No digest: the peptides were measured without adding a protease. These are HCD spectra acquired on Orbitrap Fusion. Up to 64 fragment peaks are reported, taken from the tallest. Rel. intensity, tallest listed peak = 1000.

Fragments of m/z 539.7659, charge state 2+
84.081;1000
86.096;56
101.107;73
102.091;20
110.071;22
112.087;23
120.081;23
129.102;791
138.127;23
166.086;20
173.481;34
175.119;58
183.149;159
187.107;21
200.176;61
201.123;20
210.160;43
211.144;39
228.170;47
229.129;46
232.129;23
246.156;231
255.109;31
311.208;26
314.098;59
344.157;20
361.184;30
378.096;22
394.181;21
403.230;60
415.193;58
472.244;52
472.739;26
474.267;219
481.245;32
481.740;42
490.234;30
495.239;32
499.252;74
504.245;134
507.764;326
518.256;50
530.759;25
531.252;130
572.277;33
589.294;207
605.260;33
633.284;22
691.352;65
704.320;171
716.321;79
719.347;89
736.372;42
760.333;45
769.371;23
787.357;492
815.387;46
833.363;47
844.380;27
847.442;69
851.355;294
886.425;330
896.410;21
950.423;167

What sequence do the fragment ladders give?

The precursor's neutral mass is 1077.517 Da, given m/z 539.7659 and charge 2+.

y ladder (C-terminus first), start = water + proton (19.018):
y2 246.156: +227.138 = perhaps A + R, or L/I + N, or Q + V (order unknown)
y3 361.184: +115.028 = D
y4 474.267: +113.083 = L/I
y5 589.294: +115.027 = D
y6 704.320: +115.026 = D
y7 851.355: +147.035 = M(+15.99)
y8 950.423: +99.068 = V
Remaining mass between the last y ion and MH+: 128.10 = K

b series read N-terminus first; origin at a proton (1.007):
b2 228.170: +227.163 = perhaps K + V (order unknown)
b4 490.234: +262.064 = perhaps D + M(+15.99), or M + M (order unknown)
b5 605.260: +115.026 = D
b7 833.363: +228.103 = perhaps D + L/I, or E + V, or M + P, or N + N (order unknown)
Spacing between the final b ion and MH+ minus water: 227.15 = perhaps A + R, or K + V (order unknown)

The steps fix KVM[Oxidation]DDLD[gap 227.138], where a mass stands for residues that they leave open. Read L as L or I.

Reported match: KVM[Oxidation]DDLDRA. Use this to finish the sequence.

Gap 227.138 -> RA (227.138)
The whole peptide comes to 1077.512 Da, against 1077.517 measured.

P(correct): 99%
Annotated peaks: 246.156 y2, 361.184 y3, 474.267 y4, 589.294 y5, 704.320 y6, 851.355 y7, 950.423 y8, 228.170 b2, 490.234 b4, 605.260 b5, 833.363 b7, 495.239 b8^2, 229.129 y2-NH3, 344.157 y3-NH3, 787.357 y7-CH4SO, 886.425 y8-CH4SO, 210.160 b2-H2O, 211.144 b2-NH3, 311.208 b3-CH4SO, 769.371 b7-CH4SO, 101.107 a1, 200.176 a2, 507.764 prec-CH4SO^2, 530.759 prec-H2O^2, 531.252 prec-NH3^2, 378.096 internal-M[Oxidation]DD, 84.081 immonium K-NH3, 86.096 immonium L/I, 112.087 immonium R-NH3